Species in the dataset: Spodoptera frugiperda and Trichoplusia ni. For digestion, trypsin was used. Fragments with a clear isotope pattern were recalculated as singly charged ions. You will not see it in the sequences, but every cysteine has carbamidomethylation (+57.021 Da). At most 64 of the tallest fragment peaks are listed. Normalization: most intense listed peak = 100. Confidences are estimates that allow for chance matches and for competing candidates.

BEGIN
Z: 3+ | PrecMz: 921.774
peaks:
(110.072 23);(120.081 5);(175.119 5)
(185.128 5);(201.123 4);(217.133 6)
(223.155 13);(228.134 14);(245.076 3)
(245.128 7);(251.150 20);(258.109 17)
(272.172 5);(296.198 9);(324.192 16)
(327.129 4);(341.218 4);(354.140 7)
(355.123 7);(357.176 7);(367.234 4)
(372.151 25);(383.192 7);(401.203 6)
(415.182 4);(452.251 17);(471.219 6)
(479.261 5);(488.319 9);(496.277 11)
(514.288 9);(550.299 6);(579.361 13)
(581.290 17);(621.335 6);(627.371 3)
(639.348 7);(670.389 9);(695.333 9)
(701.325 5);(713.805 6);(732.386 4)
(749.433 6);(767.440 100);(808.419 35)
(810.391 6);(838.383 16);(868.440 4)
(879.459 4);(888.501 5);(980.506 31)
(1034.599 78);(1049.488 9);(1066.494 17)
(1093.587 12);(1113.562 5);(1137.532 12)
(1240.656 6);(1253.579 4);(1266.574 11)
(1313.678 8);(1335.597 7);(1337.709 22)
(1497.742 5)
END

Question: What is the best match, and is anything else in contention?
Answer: HLAEYSHVEAECPFITFEDLLSR
Posterior probability: 0.99

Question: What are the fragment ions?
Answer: 175.119 is y1 +R, 488.319 is y4 +LLS, 732.386 is y6 +ED, 879.459 is y7 +F, 980.506 is y8 +T, 1093.587 is y9 +I, 1240.656 is y10 +F, 1337.709 is y11 +P, 1497.742 is y12 +C, 251.150 is b2 +HL, 701.325 is b6, 838.383 is b7 +H, 1066.494 is b9 +VE, 1137.532 is b10 +A, 1266.574 is b11 +E, 713.805 is b12++ +C, 223.155 is a2, 810.391 is a7, 110.072 is imm H, 120.081 is imm F